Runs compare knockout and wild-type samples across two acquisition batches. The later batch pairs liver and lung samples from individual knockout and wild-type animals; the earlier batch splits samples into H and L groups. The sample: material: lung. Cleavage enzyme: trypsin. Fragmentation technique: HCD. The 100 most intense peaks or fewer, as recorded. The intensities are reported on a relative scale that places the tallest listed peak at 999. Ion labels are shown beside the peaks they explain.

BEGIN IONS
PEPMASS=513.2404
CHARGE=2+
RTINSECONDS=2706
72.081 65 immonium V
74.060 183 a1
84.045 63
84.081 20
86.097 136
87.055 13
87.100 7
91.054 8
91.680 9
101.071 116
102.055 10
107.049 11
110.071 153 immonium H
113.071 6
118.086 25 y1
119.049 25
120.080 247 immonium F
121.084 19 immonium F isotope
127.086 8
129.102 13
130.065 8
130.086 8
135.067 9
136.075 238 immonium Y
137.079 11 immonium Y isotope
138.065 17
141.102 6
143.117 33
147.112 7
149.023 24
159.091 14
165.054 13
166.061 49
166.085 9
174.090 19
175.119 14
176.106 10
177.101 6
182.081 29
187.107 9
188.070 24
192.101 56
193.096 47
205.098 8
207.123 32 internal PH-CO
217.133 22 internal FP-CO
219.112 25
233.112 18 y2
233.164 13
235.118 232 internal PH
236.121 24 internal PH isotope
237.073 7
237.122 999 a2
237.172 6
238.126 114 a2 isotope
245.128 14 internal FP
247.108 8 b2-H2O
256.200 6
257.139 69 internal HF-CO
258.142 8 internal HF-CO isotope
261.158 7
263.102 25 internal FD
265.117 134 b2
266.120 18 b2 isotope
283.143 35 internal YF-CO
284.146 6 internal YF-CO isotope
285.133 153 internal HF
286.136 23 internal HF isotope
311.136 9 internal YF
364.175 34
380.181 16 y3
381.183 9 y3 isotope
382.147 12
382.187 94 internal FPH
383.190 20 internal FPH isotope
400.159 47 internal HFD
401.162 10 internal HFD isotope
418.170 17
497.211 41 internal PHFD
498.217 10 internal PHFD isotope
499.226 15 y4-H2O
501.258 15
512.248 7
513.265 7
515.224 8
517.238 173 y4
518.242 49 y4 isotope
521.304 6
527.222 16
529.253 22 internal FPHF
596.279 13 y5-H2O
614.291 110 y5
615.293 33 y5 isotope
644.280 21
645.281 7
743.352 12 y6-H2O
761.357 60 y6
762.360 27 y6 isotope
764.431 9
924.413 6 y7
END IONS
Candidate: TYFPHFDV
Reliability: very strong
PTMs: none
Molecular formula: C51H64N10O13
Calculated monoisotopic mass: 1024.4654 Da
Share of listed intensity explained: 77%
Bonds covered: 7 of 7
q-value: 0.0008
Measured neutral mass: 1024.466 Da
Order not shown by the fragments: none